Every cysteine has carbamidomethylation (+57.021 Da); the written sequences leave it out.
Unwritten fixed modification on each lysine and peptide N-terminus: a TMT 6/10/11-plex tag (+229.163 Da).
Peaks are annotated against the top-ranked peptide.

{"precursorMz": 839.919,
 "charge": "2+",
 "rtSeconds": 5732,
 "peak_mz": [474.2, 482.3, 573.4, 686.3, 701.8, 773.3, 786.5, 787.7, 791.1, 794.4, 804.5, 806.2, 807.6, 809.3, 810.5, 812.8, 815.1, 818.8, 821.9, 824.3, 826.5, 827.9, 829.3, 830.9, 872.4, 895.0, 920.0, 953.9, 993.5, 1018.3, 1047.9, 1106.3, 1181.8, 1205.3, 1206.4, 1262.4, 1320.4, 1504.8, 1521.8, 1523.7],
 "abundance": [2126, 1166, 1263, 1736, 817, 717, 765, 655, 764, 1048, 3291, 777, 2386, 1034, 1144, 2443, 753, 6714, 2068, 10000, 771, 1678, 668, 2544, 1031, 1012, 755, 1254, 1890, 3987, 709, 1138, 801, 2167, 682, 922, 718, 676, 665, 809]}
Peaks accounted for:
y6: 807.6
y7 +W: 993.5
y8 +L: 1106.3
y9 +V: 1205.3
y10 +D: 1320.4
b2 +ED: 474.2
b3 +V: 573.4
b4 +L: 686.3
b5 +W: 872.4
b8 +CTE: 1262.4
b10 +LE: 1504.8
prec-H2O++: 830.9
y9 iso1: 1206.4
First choice: EDVLWCTELER
Confidence: 0.99
Formula: C70[13C]4H116N17[15N]O24S | Calculated monoisotopic mass: 1677.8235 Da | Share of listed intensity explained: 29% | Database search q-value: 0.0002 | Order not fixed by the main ion series: C6-E8, L9-E10

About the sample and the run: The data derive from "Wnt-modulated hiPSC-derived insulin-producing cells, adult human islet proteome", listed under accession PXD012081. This one is from Homo sapiens. Sample conditions: run type: fraction series; material: hiPSC-derived pancreatic endocrine cells and adult pancreatic islets (mixed in TMT pool); extract: basic pH reversed-phase peptide fraction. Digest: trypsin. The measurements used Orbitrap Fusion as the mass spectrometer and CID for fragmentation. Fragment masses are of low resolution, good to about 0.5 m/z.